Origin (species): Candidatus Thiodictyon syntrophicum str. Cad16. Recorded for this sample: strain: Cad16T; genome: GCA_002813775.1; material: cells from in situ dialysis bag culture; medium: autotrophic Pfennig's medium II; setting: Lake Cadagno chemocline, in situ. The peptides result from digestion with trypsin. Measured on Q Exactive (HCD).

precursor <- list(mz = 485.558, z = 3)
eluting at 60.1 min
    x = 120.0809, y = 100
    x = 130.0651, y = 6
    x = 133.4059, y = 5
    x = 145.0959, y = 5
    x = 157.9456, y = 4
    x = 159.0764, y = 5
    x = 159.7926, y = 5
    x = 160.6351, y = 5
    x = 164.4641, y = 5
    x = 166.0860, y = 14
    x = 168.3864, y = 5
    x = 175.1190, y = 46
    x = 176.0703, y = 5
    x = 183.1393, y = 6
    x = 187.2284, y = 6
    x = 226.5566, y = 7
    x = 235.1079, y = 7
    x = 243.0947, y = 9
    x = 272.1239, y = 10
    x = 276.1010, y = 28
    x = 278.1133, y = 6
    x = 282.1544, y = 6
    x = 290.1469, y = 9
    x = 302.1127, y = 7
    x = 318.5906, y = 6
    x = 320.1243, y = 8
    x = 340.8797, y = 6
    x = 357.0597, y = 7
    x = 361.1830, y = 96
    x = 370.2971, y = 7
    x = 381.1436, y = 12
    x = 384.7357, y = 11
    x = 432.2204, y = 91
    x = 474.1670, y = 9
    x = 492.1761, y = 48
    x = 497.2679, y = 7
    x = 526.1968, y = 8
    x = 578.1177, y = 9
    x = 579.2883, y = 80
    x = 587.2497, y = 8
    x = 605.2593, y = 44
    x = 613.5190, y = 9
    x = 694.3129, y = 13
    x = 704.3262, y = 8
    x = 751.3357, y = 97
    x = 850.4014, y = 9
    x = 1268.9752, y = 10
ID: DTM[Oxidation]QLVGDFAGER, probability 99%
PTMs: oxidation on M3
Elemental formula: C60H95N17O23S
Theoretical neutral mass: 1453.6507 Da
Explained intensity: 77%
Bonds covered: 8 of 12
Measured neutral mass: 1453.652 Da
Identified fragments: y1 = 175.1190 | y3 = 361.1830 | y4 = 432.2204 | y5 = 579.2883 | y5^2 = 290.1469 | y6 = 694.3129 | y7 = 751.3357 | y8 = 850.4014 | b4 = 492.1761 | b5 = 605.2593 | b6 = 704.3262 | b4-18 = 474.1670 | b5-18 = 587.2497 | internal-VGD = 272.1239 | internal-M[Oxidation]Q = 276.1010 | internal-GDF = 320.1243 | immonium F = 120.0809